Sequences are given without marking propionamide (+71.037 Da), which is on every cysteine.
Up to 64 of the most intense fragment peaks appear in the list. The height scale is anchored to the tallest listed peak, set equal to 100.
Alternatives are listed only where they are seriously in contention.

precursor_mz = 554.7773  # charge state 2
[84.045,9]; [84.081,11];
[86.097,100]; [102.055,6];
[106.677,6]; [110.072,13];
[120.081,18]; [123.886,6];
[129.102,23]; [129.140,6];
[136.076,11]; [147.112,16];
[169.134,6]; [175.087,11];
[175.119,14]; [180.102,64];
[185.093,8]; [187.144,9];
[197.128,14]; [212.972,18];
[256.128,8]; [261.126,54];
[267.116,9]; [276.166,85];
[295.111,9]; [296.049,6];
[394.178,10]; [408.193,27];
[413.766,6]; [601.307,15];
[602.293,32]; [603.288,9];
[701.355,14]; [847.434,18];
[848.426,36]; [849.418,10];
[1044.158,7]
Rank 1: IM(ox)FVGGPN(deam)TR
Confidence: 99%
Formula: C48H77N13O15S
Cleavages seen: 5 of 9
Species: Bos taurus
Precursor neutral mass: 1107.540 Da
Stretches of unproven order: I1-M2, G5-N8
Peak labels:
| m/z | ion |
|---|---|
| 175.119 | y1 |
| 276.166 | y2 |
| 602.293 | y6 |
| 701.355 | y7 |
| 848.426 | y8 |
| 261.126 | b2 |
| 408.193 | b3 |
| 197.128 | b2-CH4SO |
| 603.288 | b6-H2O |
| 267.116 | int. M(ox)F-CO |
| 295.111 | int. M(ox)F |
| 394.178 | int. M(ox)FV |
| 86.097 | imm L/I |
| 120.081 | imm F |

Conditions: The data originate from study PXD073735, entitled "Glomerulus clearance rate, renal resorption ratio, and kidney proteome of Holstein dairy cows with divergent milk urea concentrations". Sample: Bos taurus. Protein cleavage by trypsin. The measurements were made on Q Exactive HF.